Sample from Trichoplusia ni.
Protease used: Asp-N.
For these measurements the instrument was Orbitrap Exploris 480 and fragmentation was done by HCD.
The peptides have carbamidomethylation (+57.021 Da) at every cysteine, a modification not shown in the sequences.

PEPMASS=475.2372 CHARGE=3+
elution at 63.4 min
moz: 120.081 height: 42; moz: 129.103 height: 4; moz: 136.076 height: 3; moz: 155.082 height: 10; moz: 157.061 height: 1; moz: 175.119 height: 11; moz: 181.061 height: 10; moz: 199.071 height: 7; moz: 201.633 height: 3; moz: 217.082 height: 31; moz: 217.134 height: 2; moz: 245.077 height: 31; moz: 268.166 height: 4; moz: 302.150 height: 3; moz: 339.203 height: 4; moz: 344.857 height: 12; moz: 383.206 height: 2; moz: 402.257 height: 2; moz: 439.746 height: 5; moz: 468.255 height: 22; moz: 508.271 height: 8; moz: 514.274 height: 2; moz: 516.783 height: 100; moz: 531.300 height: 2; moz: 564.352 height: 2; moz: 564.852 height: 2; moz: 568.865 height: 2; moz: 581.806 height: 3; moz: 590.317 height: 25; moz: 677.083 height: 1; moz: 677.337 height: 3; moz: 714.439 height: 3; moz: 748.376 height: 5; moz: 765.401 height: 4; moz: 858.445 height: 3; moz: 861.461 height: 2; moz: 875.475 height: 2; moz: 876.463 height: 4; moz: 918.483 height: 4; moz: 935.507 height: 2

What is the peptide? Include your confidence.
DEFPGLAYEARR
Estimated probability: 0.99

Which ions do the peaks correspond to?
imm(F) 120.08 | imm(Y) 136.08 | internal-PG 155.08 | y1 175.12 | y3++ 201.63 | a2 217.08 | b2 245.08 | internal-PGL 268.17 | internal-FPG 302.15 | internal-PGLA 339.20 | y9+++ 344.86 | y6++ 383.21 | y3 402.26 | y7++ 439.75 | y8++ 468.26 | y9-NH3++ 508.27 | y4-NH3 514.27 | y9++ 516.78 | y4 531.30 | y10-NH3++ 581.81 | y10++ 590.32 | y5-NH3 677.34 | y6-NH3 748.38 | y6 765.40 | y7-NH3 861.46 | y8-NH3 918.48 | y8 935.51